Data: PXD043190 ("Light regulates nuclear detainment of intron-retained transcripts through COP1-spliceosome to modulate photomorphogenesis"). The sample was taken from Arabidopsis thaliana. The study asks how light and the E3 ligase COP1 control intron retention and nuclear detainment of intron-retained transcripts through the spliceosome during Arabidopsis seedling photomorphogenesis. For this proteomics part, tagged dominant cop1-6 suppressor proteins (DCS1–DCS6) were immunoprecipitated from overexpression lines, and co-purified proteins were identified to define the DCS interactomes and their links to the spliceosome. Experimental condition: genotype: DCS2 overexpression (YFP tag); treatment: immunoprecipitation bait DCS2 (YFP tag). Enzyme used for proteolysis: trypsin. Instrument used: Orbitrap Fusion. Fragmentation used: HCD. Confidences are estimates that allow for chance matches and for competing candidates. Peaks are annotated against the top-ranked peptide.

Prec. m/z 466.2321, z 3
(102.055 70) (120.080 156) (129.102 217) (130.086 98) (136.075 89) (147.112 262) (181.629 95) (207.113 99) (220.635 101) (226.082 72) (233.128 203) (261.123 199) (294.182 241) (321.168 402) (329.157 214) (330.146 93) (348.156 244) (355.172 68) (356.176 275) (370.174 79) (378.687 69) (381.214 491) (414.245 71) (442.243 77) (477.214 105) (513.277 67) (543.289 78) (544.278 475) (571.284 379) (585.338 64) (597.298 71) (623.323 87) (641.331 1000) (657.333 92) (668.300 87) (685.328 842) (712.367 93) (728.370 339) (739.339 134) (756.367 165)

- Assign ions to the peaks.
  102.055 = immonium E, 120.080 = immonium F, 129.102 = y1-H2O, 130.086 = y1-NH3, 136.075 = immonium Y, 147.112 = y1, 233.128 = int. PY-CO, 261.123 = int. PY, 294.182 = y2, 321.168 = y5²⁺, 329.157 = b3, 330.146 = int. PYS-H2O, 348.156 = int. PYS, 370.174 = b7-NH3²⁺, 378.687 = b7²⁺, 381.214 = y3, 414.245 = a4, 442.243 = b4, 513.277 = int. RIEN, 543.289 = a5, 544.278 = y4, 571.284 = b5, 623.323 = y5-H2O, 641.331 = y5, 657.333 = a6, 668.300 = b6-NH3, 685.328 = b6, 712.367 = y6, 728.370 = a7, 739.339 = b7-NH3, 756.367 = b7

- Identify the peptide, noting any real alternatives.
  GDRIENAPYSFK
Confidence: 99%

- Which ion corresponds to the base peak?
  m/z 641.331 represents y5, namely the last 5 residues (PYSFK), charge 1+.

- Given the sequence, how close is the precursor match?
  The calculated value is m/z 466.2334, and the resulting error is -2.7 ppm.